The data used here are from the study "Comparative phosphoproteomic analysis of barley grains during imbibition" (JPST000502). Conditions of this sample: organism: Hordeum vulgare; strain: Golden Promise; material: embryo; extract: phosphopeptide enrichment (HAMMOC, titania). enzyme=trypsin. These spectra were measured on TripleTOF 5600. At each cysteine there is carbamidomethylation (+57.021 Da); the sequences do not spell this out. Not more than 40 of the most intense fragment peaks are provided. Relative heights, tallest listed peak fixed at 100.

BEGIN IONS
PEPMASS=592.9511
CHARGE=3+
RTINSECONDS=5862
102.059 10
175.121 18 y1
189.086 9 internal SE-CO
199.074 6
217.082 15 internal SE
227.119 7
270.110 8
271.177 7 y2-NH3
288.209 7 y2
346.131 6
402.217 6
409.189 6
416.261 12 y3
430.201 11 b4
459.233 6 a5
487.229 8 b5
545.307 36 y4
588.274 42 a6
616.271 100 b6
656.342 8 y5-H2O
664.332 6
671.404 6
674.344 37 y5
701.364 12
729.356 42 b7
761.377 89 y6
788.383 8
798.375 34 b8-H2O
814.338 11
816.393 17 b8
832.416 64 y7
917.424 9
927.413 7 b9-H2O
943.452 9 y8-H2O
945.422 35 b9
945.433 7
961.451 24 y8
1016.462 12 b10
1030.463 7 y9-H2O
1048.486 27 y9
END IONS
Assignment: SRGEGEISEASEEQIR
Posterior probability: 99%
Mods: none; Mass error: +1.6 ppm; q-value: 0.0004; Neutral mass: 1775.831 Da; Cleavage: one end was not made by the enzyme; Stretches of unproven order: S1-E4